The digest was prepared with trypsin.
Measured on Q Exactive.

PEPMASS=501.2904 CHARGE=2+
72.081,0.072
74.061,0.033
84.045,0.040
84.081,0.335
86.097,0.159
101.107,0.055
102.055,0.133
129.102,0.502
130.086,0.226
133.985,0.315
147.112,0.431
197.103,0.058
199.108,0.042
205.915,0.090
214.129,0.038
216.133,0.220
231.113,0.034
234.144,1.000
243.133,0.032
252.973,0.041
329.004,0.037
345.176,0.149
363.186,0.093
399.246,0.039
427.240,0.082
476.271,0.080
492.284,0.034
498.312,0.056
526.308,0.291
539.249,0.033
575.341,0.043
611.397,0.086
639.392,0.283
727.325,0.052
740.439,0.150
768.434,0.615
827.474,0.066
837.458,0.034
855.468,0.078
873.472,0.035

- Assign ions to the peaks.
  y2+	234.14
b7+	768.43
y1-H2O+	129.10
y1+	147.11
imm K-NH3	84.08
b5+	526.31
b6+	639.39
y1-NH3+	130.09
y2-H2O+	216.13
imm L/I	86.10
a7+	740.44
y3-H2O+	345.18
imm E	102.06
y3+	363.19
a6+	611.40
b4+	427.24
y4+	476.27
b8+	855.47
imm V	72.08
a8+	827.47
b2-NH3+	197.10
a5+	498.31
imm K	101.11
y5+	575.34
imm E-H2O	84.05
a4+	399.25
b2+	214.13
b8-H2O+	837.46
p-H2O++	492.28
int(LE)	243.13

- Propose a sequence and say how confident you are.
  GRNVVLESK - very high

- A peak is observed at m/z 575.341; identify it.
  It is y5+ at m/z 575.341: the last 5 residues (VLESK), charge 1+.

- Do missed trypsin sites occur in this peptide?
  1, namely after R2.